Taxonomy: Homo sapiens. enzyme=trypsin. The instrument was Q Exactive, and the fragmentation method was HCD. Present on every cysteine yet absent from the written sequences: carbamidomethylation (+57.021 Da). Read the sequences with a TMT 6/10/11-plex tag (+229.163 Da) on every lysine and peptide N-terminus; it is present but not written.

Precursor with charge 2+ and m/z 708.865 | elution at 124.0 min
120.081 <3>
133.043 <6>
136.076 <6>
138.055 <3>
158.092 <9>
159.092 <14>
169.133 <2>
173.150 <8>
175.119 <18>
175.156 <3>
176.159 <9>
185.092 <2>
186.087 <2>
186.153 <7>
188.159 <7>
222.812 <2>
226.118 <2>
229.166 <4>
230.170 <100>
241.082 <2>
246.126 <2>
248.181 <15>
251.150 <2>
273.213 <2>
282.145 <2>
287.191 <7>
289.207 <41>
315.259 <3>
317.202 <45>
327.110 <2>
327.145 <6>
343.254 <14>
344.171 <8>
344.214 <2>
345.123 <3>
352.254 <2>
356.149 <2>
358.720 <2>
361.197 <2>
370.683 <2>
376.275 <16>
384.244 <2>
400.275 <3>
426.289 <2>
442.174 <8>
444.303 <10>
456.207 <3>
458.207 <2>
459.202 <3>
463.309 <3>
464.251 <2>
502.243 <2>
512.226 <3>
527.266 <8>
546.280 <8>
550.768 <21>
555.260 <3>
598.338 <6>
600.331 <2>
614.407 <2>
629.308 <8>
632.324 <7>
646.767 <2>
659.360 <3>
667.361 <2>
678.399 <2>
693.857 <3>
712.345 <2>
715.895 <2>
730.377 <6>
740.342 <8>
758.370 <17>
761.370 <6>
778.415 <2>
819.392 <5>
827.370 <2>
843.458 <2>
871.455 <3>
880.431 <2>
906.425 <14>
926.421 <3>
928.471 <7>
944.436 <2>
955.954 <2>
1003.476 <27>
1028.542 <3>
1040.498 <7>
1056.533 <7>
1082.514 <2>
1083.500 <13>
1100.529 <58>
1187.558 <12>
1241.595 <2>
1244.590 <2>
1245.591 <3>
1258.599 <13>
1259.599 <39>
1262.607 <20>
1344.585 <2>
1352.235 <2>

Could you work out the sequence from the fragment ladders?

Since the precursor at m/z 708.865 has charge 2+, its neutral mass is 1415.715 Da.

Beginning at water plus a proton (19.018), read the y ions from the C-terminus:
y1 175.119: +156.101 = R
y2 361.197: +186.078 = W
y4 546.280: +185.083 = a gap that could be A + N, or G + Q
y5 659.360: +113.080 = L/I
y6 819.392: +160.032 = C(+57.02)
y7 906.425: +87.033 = S
y8 1003.476: +97.051 = P
y9 1100.529: +97.053 = P
From the last y ion to the intact peptide (MH+): 316.19 = S with the terminal +229.16

The b-ion series, read from the N-terminus, with a start of 1.007 (one proton):
b1 317.202: +316.195 = S with the terminal +229.16
b 598.338: +281.136 = a gap that this step does not resolve
b 758.370: +160.032 = C(+57.02)
b 871.455: +113.085 = L/I
b 928.471: +57.016 = G
b 1056.533: +128.062 = Q
Taking water and the last b ion from MH+ leaves 342.18 = a gap that could be R + W

Matched to SPPSCIGQWR, 1415.718 Da calc. Caveat: nothing in these steps tells L from I.

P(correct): 99%
Identified fragments: {"175.119": "y1", "361.197": "y2", "546.280": "y4", "659.360": "y5", "819.392": "y6", "906.425": "y7", "1003.476": "y8", "502.243": "y8^2+", "1100.529": "y9", "550.768": "y9^2+", "317.202": "b1", "598.338": "b4", "758.370": "b5", "871.455": "b6", "928.471": "b7", "1056.533": "b8", "158.092": "y1-NH3", "344.171": "y2-NH3", "1082.514": "y9-H2O", "1083.500": "y9-NH3", "289.207": "a1", "730.377": "a5", "843.458": "a6", "1028.542": "a8", "185.092": "PS internal", "186.087": "GQ internal", "282.145": "PPS internal", "327.110": "PSC-H2O internal", "345.123": "PSC internal", "442.174": "PPSC internal", "458.207": "PSCI internal", "459.202": "CIGQ internal", "555.260": "PPSCI internal", "133.043": "C(cam) immonium", "159.092": "W immonium", "230.170": "cleaved tag"}